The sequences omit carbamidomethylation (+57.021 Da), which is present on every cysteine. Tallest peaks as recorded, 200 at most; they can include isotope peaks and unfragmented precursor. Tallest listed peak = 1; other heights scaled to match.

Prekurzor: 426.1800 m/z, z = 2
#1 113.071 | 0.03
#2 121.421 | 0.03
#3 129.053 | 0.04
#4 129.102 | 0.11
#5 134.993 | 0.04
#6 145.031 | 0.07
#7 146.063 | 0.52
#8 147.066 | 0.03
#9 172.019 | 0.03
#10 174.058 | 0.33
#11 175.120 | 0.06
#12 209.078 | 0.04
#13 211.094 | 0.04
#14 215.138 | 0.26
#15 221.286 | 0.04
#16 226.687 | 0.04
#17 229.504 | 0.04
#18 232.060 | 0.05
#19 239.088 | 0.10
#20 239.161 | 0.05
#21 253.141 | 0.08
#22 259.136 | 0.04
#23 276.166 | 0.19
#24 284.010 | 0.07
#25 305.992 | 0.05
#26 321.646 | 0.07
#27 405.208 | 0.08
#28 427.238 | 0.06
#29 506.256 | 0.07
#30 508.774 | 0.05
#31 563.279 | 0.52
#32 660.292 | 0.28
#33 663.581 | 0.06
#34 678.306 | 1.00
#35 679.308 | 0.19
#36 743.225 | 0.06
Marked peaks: [(175.120, "y1"), (276.166, "y2"), (405.208, "y3"), (506.256, "y4"), (563.279, "y5"), (678.306, "y6"), (174.058, "b1"), (259.136, "y2-NH3"), (660.292, "y6-H2O"), (146.063, "a1"), (147.066, "a1 M+1"), (679.308, "y6 M+1")]
Top candidate: (ac)-MDGTETR
Match confidence: high
Modifications: acetylation on the N-terminus
Chemical formula: C32H54N10O15S
Explained intensity: 69%
Precursor neutral mass: 850.345 Da
Order not shown by the fragments: none

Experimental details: Material from Homo sapiens was analysed. Proteins were cut into peptides with trypsin. How were the ions fragmented? By HCD.